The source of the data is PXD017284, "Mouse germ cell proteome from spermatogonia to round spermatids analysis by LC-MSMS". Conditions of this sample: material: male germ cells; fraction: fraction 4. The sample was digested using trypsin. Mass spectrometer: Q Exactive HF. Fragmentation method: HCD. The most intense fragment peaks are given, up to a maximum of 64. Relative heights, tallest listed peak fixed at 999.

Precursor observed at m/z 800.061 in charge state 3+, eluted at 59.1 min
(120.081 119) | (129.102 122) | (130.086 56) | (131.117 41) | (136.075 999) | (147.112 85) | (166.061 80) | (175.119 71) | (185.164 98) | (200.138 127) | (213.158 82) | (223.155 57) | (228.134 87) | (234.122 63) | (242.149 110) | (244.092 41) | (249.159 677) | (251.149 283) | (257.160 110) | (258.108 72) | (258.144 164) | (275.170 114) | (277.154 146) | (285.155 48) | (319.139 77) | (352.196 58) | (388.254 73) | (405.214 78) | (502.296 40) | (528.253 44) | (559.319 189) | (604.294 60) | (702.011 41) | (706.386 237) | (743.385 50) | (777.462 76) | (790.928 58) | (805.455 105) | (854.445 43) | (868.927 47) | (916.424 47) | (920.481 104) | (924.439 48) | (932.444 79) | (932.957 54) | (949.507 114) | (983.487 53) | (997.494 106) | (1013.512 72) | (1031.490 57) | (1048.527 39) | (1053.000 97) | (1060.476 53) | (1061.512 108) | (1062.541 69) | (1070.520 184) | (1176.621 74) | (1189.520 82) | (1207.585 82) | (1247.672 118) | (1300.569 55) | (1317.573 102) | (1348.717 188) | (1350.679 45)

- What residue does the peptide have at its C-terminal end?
  Residue: lysine (K).

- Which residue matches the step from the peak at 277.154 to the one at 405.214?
  The distance between the peaks is 128.060, which fits the residue mass of glutamine (Q), 128.059.

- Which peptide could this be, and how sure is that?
    YLQEQNRPYSAQDVFGNLQK: high

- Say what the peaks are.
  F immonium	120.081
y1-H2O	129.102
y1-NH3	130.086
Y immonium	136.075
y1	147.112
internal-NL-CO	200.138
internal-NL	228.134
internal-LQ	242.149
internal-QD	244.092
a2	249.159
y2-H2O	257.160
internal-QE	258.108
y2-NH3	258.144
y2	275.170
b2	277.154
internal-GNL	285.155
internal-FGN	319.139
y3	388.254
b3	405.214
y4	502.296
internal-EQNR	528.253
y5	559.319
y6	706.386
y7	805.455
y15^2+	868.927
y8	920.481
y16-NH3^2+	924.439
b7	932.444
y16^2+	932.957
y17^2+	997.494
y9	1048.527
y18-NH3^2+	1053.000
y18^2+	1061.512

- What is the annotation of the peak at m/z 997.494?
  At m/z 997.494: y17^2+, corresponding to the last 17 residues (EQNRPYSAQDVFGNLQK), charge 2+.